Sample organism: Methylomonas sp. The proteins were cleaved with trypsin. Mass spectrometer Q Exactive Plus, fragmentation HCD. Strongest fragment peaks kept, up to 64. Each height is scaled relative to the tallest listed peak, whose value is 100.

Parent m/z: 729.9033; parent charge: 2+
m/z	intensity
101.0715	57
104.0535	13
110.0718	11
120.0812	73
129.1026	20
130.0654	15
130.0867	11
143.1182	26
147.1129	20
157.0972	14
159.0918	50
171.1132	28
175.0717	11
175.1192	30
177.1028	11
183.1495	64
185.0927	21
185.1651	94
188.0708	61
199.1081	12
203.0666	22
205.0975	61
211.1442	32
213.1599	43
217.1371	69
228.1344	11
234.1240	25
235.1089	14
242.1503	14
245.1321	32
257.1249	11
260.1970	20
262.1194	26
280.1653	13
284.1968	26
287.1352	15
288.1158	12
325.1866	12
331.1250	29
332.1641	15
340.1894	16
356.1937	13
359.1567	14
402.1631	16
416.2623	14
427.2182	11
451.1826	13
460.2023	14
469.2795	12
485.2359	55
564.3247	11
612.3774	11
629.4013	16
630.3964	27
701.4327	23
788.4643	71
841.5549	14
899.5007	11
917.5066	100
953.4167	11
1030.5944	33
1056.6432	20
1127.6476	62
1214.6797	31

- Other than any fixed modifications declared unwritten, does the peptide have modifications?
  No, there is none to report.

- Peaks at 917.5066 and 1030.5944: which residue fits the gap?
  A residue mass of 113.0841, that of leucine or isoleucine (L/I), matches the observed gap of 113.0878.

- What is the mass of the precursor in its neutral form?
  1457.792 Da. Working: subtract the proton mass 1.00728 from the m/z, then multiply by 2.

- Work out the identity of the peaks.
  y1 +R 175.1192; y4 +AGL 416.2623; y6 +TI 630.3964; y7 +A 701.4327; y8 +S 788.4643; y9 +E 917.5066; y10 +I 1030.5944; y11 +P 1127.6476; y11²⁺ 564.3247; y12 +S 1214.6797; b2 +ML 245.1321; b3 +S 332.1641; y9-H2O 899.5007; a2 217.1371; internal IAG 242.1503; internal PIE 340.1894; internal SPIE 427.2182; Imm-M 104.0535

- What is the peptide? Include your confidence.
  MLSPIESATIAGLR
Reliability: 0.99